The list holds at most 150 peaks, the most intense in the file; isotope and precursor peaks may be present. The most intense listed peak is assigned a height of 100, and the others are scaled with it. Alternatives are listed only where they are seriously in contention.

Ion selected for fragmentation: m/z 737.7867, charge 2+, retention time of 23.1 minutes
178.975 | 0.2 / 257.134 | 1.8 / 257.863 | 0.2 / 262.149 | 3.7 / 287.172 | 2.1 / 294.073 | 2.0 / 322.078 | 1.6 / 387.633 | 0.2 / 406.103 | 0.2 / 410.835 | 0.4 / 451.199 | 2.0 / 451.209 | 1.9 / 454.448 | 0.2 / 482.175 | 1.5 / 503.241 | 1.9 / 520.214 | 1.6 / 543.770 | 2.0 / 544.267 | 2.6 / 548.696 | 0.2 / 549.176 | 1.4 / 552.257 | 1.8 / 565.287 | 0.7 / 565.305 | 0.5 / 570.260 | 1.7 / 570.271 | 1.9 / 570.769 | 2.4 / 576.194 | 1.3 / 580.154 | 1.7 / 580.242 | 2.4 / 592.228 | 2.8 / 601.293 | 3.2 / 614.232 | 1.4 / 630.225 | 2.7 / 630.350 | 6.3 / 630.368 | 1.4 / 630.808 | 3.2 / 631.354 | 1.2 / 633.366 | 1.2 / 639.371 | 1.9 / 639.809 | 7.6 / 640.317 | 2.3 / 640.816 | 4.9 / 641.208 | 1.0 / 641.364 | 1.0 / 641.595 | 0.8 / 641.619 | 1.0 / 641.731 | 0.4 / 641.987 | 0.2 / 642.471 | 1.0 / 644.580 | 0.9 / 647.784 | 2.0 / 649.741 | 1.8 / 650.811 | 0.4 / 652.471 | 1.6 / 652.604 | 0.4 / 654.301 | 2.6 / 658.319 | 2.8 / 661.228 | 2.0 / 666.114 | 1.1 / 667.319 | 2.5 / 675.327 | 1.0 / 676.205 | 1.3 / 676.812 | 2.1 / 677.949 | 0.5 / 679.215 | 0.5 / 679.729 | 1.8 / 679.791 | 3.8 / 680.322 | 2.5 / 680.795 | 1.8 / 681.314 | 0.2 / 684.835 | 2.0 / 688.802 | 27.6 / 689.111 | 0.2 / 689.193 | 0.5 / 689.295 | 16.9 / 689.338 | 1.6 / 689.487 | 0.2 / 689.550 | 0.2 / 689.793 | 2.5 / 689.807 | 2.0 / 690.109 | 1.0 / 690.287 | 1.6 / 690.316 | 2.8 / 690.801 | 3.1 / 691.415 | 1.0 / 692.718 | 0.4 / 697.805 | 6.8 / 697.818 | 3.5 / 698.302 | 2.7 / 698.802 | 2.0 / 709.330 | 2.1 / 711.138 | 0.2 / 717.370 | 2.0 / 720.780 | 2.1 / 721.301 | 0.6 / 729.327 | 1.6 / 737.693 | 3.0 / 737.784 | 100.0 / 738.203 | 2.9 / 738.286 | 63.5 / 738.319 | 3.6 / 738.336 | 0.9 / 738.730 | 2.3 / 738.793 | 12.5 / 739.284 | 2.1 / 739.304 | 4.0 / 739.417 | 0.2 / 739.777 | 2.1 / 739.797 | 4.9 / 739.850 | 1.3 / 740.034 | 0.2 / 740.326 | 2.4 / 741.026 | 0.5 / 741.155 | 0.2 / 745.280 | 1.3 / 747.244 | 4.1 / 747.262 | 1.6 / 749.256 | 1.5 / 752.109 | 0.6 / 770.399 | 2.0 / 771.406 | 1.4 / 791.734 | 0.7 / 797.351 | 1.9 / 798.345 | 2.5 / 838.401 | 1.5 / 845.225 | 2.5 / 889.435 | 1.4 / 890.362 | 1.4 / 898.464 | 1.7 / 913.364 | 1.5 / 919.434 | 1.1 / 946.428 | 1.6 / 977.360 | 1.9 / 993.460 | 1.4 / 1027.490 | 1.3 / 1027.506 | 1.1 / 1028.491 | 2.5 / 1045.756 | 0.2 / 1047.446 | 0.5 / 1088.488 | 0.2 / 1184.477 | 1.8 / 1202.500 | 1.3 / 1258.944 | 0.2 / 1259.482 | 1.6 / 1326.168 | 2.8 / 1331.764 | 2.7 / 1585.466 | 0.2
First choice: (-17.03)-QGS(+79.97)GRES(+79.97)PSLASR, almost certain
Elemental formula: C52H89N19O27P2; Monoisotopic mass: 1473.5651 Da; Matched intensity: 47%; Bonds covered: 5 of 12; Organism: Homo sapiens; Neutral mass: 1473.559 Da
Fragment annotation:
ion	m/z
y2 +SR	262.149
y6	630.350
y7 +S(+79.97)	797.351
y10 2+ +GRE	570.260
b5	549.176
b7 +ES(+79.97)	845.225
b5-H3PO4	451.199
b6-H3PO4	580.242
b7-H3PO4	747.244
b12-H2O 2+	641.731
precursor-H3PO4 2+	688.802
precursor 2+	737.784
y6 13C	631.354
precursor 2+ 13C	738.286

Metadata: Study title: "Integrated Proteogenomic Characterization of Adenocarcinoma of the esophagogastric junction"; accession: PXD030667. Sample organism: Homo sapiens. Protease for the digest: trypsin. Recorded on autoflex.